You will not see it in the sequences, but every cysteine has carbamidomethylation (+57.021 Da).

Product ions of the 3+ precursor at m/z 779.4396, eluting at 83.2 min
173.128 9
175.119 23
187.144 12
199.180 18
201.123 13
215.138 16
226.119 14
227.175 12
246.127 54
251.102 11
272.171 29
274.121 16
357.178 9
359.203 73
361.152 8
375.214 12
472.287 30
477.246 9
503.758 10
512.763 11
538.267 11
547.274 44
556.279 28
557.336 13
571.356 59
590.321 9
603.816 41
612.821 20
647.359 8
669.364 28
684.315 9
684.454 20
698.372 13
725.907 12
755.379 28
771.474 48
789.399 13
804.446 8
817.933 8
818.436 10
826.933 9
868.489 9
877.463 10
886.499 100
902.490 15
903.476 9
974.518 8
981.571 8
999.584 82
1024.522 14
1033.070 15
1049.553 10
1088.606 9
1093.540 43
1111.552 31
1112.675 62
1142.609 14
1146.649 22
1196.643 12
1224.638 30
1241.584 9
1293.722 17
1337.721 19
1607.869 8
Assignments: {"y1 +R": 175.12, "y2 +P": 272.17, "y3 +S": 359.20, "y4 +L": 472.29, "y5 +V": 571.36, "y7 +SI": 771.47, "y8 +D": 886.50, "y9 +I": 999.58, "y10 +L": 1112.68, "b3 +FAR": 375.21, "b7": 755.38, "b9++ +PT": 477.25, "b10 +A": 1024.52, "b10++": 512.76, "b11 +S": 1111.55, "b11++": 556.28, "b12 +I": 1224.64, "b12++": 612.82, "b13 +L": 1337.72, "b13++": 669.36, "b14++ +I": 725.91, "b16++ +DS": 826.93, "b20++": 1033.07, "y8-H2O": 868.49, "y9-H2O": 981.57, "b10-H2O++": 503.76, "b11-H2O": 1093.54, "b11-H2O++": 547.27, "b12-H2O++": 603.82, "b16-H2O++": 817.93, "a12": 1196.64, "internal SI-CO": 173.13, "internal IL-CO": 199.18, "internal SI": 201.12, "internal IL": 227.18, "internal PTAS": 357.18, "b16-H2O++ isotope": 818.44}
Rank 1: FARPPDAPTASILIDSIVLSPR (prob. 0.99)
Molecular formula: C106H174N28O31
Intensity explained: 74%
Protein: Laminin subunit beta-2 (100123956, A0A7M7H7N2)
Position in protein: 718-739
Taxon: Nasonia vitripennis
Observed mass: 2335.297 Da
Residues the ladder does not order: F1-R3, P4-A7, P8-T9
Likely interfering peptide: CLSSGIISQVFPLHELPALEK, charge 3, m/z 780.08; its peaks: b2 274.12, b3 361.15, y10 1146.65, y11 1293.72, y14 1607.87

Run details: Derived from Nasonia vitripennis. For digestion, trypsin was used. The mass spectrometer was Q Exactive HF.